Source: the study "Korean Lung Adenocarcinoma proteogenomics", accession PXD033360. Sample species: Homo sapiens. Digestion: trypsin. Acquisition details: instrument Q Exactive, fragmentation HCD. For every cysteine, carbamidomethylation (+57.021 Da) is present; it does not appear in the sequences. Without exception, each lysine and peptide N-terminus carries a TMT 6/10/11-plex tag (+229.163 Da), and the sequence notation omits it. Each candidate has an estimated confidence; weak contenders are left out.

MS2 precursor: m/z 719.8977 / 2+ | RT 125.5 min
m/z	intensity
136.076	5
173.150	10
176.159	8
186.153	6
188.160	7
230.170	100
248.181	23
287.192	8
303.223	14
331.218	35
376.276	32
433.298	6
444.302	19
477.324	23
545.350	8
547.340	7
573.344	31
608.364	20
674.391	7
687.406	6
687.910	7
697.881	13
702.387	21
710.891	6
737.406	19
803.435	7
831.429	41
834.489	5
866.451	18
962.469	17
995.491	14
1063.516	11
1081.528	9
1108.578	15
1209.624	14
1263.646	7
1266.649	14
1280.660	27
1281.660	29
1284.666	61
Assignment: TLEEEMTK
Match probability: 99%
Elemental formula: C56[13C]8H109N11[15N]2O21S
Theoretical neutral mass: 1437.7791 Da
Matched intensity: 63%
Backbone bonds with an ion: 7 of 7
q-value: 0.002
Source protein: Protein disulfide-isomerase (P4HB, P07237)
Observed mass: 1437.781 Da
Peptide ends: one end was not made by the enzyme
Residues the ladder does not order: none
Matched peaks: 230.17 [whole tag], 303.22 [a1], 331.22 [b1], 376.28 [y1], 444.30 [b2], 477.32 [y2], 545.35 [a3], 573.34 [b3], 608.36 [y3], 674.39 [a4], 702.39 [b4], 710.89 [precursor-H2O(2+)], 737.41 [y4], 803.44 [a5], 831.43 [b5], 866.45 [y5], 962.47 [b6], 995.49 [y6], 1063.52 [b7], 1108.58 [y7]